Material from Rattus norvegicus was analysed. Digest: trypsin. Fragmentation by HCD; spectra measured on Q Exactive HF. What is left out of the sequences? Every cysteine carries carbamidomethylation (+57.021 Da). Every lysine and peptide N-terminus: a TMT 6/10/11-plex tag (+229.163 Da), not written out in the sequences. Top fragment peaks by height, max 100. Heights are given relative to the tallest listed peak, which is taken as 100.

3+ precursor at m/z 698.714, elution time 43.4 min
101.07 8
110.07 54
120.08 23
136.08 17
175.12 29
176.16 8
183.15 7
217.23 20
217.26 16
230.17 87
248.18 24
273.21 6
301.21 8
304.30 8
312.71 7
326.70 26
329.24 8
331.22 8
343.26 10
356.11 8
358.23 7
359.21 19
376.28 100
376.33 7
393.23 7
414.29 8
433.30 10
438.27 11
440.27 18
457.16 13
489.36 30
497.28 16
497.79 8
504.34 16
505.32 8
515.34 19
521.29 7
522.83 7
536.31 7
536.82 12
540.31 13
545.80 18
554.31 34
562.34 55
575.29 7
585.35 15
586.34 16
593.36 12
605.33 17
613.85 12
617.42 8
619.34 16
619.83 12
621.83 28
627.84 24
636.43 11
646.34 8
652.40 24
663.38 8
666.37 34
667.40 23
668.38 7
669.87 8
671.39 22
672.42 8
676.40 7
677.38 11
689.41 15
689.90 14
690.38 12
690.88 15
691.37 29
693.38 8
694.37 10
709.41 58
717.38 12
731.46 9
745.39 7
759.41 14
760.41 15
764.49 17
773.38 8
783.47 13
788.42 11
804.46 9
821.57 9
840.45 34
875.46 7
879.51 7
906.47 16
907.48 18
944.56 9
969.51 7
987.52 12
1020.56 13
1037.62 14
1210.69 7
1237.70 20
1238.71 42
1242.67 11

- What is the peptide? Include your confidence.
  AITHLNNNFMFGQ(deam)K (95%)

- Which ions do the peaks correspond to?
  110.07 [immonium H], 120.08 [immonium F], 230.17 [intact tag], 273.21 [a1], 301.21 [b1], 326.70 [b4^2], 376.28 [y1], 414.29 [b2], 440.27 [b6^2], 497.28 [b7^2], 505.32 [y2], 515.34 [b3], 545.80 [b8-17^2], 554.31 [b8^2], 562.34 [y3], 619.34 [b9-17^2], 627.84 [b9^2], 652.40 [b4], 709.41 [y4], 840.45 [y5], 987.52 [y6]

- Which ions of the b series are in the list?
  b1, b2, b3, b4, b6, b7, b8 and b9.

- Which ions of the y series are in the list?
  y1, y2, y3, y4, y5 and y6.

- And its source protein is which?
  Heterogeneous nuclear ribonucleoprotein L (Hnrnpl, F1LQ48), residues 469 to 482.

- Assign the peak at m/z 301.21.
  The signal at m/z 301.21 is annotated b1: the first residue (A), charge 1+.